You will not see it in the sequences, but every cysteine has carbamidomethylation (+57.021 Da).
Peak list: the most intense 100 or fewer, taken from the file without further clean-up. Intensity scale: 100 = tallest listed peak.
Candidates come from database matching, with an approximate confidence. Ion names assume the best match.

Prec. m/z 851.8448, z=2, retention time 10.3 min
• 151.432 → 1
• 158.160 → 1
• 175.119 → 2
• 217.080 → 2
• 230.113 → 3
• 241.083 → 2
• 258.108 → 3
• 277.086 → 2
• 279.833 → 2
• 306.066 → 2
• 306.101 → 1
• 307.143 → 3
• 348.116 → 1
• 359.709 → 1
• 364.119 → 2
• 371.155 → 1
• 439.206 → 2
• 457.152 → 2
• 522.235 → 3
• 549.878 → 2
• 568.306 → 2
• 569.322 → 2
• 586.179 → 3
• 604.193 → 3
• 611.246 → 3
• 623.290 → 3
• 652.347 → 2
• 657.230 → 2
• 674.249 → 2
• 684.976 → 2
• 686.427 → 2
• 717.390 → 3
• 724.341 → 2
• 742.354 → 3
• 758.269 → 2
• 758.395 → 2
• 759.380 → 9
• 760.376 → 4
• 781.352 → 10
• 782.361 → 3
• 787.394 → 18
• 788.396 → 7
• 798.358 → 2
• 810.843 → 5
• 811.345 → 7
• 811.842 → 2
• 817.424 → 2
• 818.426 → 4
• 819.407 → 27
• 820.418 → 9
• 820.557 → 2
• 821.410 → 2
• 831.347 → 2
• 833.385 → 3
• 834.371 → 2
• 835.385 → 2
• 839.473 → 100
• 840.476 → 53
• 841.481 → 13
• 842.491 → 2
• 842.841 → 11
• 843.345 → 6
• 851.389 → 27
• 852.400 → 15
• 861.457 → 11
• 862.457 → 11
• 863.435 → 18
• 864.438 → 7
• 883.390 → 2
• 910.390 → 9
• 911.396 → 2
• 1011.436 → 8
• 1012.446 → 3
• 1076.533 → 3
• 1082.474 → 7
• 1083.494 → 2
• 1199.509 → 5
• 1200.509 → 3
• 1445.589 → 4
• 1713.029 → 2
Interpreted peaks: 307.143 (y2); 522.235 (y5); 623.290 (y6); 724.341 (y7); 781.352 (y8); 910.390 (y9); 1011.436 (y10); 1082.474 (y11); 1445.589 (y14); 258.108 (b2); 241.083 (b2-NH3); 457.152 (b4-NH3); 604.193 (b5-NH3); 674.249 (b6-H2O); 230.113 (a2); 842.841 (p-H2O++); 364.119 (int(SEM[+15.9949])); 782.361 (y8 isotope); 843.345 (p-H2O++ isotope); 911.396 (y9 isotope); 1012.446 (y10 isotope)
Proposed peptide: QESEM[+15.9949]ATEGTTGSACK
Confidence in the match: 99%
Mass error: -4.2 ppm; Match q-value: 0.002; Measured neutral mass: 1701.675 Da; Stretches of unproven order: Q1-E2, S3-M5, G12-A14, C15-K16

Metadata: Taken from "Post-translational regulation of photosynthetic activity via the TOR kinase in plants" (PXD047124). Sample origin: Nicotiana benthamiana. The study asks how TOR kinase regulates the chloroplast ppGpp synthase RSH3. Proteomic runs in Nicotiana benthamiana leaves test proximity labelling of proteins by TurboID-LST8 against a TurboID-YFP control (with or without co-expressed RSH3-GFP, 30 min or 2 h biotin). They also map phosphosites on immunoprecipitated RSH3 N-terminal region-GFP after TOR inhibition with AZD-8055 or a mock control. The sample: material: leaf; treatment: biotin labelling; time: 2 h; extract: streptavidin enrichment of biotinylated proteins. Digestion protease: trypsin. Fragment spectra were generated by HCD and measured on Q Exactive.